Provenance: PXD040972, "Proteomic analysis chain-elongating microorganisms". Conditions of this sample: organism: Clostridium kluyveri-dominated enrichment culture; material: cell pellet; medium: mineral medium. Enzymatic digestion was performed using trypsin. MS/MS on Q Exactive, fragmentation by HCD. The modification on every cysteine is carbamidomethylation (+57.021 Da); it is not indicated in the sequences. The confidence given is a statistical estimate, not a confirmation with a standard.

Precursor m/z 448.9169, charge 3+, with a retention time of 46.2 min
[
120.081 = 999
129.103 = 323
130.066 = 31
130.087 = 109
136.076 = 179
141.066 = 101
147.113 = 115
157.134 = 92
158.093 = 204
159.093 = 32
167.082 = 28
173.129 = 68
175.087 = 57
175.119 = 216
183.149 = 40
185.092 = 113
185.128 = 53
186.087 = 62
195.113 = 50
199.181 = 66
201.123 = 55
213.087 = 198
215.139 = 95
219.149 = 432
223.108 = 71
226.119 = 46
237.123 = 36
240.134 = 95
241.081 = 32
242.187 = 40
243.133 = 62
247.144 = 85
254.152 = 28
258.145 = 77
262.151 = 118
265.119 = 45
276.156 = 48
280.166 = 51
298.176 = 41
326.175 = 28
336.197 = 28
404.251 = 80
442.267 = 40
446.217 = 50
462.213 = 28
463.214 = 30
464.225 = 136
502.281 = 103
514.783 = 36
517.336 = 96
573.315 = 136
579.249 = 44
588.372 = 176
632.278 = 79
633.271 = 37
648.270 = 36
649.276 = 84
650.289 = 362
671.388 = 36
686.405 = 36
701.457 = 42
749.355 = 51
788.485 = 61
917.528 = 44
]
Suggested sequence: NALEESIALKEK
Certainty: 99%
Molecular formula: C58H101N15O21; Monoisotopic mass: 1343.7296 Da; Matched intensity: 23%; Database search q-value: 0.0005
Assignments:
| m/z | ion |
|---|---|
| 129.103 | y(1)-H2O |
| 130.066 | y(2)-NH3++ |
| 130.087 | y(1)-NH3 |
| 147.113 | y(1) |
| 158.093 | a(2) |
| 186.087 | b(2) |
| 258.145 | y(2)-H2O |
| 276.156 | y(2) |
| 404.251 | y(3) |
| 514.783 | y(9)-H2O++ |
| 517.336 | y(4) |
| 588.372 | y(5) |
| 701.457 | y(6) |
| 788.485 | y(7) |
| 917.528 | y(8) |